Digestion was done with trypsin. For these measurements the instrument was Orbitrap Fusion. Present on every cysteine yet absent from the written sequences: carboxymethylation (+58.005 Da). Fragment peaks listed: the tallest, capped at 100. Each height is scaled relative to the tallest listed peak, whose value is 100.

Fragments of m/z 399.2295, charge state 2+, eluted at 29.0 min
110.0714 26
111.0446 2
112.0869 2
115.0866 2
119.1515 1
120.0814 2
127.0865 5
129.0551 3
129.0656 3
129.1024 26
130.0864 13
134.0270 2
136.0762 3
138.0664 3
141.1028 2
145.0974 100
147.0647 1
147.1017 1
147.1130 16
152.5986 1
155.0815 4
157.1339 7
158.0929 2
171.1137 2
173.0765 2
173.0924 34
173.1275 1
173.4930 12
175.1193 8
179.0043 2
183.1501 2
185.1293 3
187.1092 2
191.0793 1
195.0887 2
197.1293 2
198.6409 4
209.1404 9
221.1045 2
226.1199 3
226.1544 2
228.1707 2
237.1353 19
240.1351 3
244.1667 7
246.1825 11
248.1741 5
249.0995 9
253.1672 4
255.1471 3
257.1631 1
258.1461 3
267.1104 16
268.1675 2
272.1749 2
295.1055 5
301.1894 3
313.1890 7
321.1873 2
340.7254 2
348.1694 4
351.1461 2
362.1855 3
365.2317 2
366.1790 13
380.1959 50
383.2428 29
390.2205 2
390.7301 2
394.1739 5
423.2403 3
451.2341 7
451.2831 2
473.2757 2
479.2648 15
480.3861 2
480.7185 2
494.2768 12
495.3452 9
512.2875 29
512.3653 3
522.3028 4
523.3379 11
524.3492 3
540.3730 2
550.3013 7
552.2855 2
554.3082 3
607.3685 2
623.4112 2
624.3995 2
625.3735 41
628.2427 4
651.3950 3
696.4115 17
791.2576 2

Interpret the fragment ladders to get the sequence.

Neutral mass 796.444 Da (precursor m/z 399.2295, 2+).

y ions in order from the C-terminus, measured from water plus a proton (19.018):
y1 147.1130: +128.0952 = K
y2 246.1825: +99.0695 = V
y3 383.2428: +137.0603 = H
y4 512.2875: +129.0447 = E
y5 625.3735: +113.0860 = L/I
y6 696.4115: +71.0380 = A
Between the last y ion and the whole peptide (MH+): 101.04 = T

b ladder, read from the N-terminal end, beginning with a proton (1.007):
b2 173.0924: +172.0851 = a gap (could be A + T, in either order)
b 552.2855: +379.1931 = an unassigned stretch
The gap from the last b ion to the whole peptide (MH+, less water) is 227.16, which corresponds to a gap (could be A + R, or K + V, in either order)

So the match is TAIEHVK, and its mass works out to 796.444 Da. These steps cannot tell L from I.

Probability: 99%
Peak annotations:
| m/z | ion |
|---|---|
| 147.1130 | y1 |
| 246.1825 | y2 |
| 383.2428 | y3 |
| 512.2875 | y4 |
| 625.3735 | y5 |
| 313.1890 | y5^2+ |
| 696.4115 | y6 |
| 173.0924 | b2 |
| 552.2855 | b5 |
| 129.1024 | y1-H2O |
| 130.0864 | y1-NH3 |
| 228.1707 | y2-H2O |
| 365.2317 | y3-H2O |
| 494.2768 | y4-H2O |
| 607.3685 | y5-H2O |
| 155.0815 | b2-H2O |
| 268.1675 | b3-H2O |
| 145.0974 | a2 |
| 390.2205 | precursor-H2O^2+ |
| 157.1339 | internal AI-CO |
| 185.1293 | internal AI |
| 209.1404 | internal HV-CO |
| 237.1353 | internal HV |
| 249.0995 | internal EH-H2O |
| 267.1104 | internal EH |
| 348.1694 | internal EHV-H2O |
| 362.1855 | internal IEH-H2O |
| 366.1790 | internal EHV |
| 380.1959 | internal IEH |
| 451.2341 | internal AIEH |
| 479.2648 | internal IEHV |
| 110.0714 | imm. H |